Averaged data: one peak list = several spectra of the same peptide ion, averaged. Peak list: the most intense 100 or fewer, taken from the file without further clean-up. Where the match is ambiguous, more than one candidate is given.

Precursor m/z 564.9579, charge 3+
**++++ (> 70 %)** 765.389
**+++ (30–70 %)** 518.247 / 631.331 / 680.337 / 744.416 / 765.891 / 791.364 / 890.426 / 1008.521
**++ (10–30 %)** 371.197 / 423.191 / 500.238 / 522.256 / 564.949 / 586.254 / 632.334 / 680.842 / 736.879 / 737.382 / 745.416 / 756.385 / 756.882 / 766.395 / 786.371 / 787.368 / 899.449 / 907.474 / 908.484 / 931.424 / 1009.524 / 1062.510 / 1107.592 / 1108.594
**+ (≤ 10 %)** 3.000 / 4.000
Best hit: YGLN[+0.9840]HVTYLIEQNK (99%)
PTMs: deamidation on N4
Theoretical neutral mass: 1691.8519 Da
Matched intensity: 85%
Peaks accounted for:
  765.389 y13(2+)
  631.331 y5
  518.247 y4
  765.891 y13(2+) M+1
  744.416 y6
  680.337 y11(2+)
  1008.521 y8
  632.334 y5 M+1
  766.395 y13(2+) M+2
  907.474 y7
  736.879 y12(2+)
  756.882 y13-17(2+)
  737.382 y12(2+) M+1
  1107.592 y9
  680.842 y11(2+) M+1
  786.371 b7
  756.385 y13-18(2+)
  564.949 p(3+)
  1009.524 y8 M+1
  500.238 y4-18
  423.191 int GLN[+0.9840]H
  586.254 b5
  1062.510 b9
  745.416 y6 M+1
  931.424 b8-18
  908.484 y7 M+1
  371.197 y3-18
  1108.594 y9 M+1
  787.368 b7 M+1

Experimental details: Species sampled: Zea mays. Dissociation method: CID.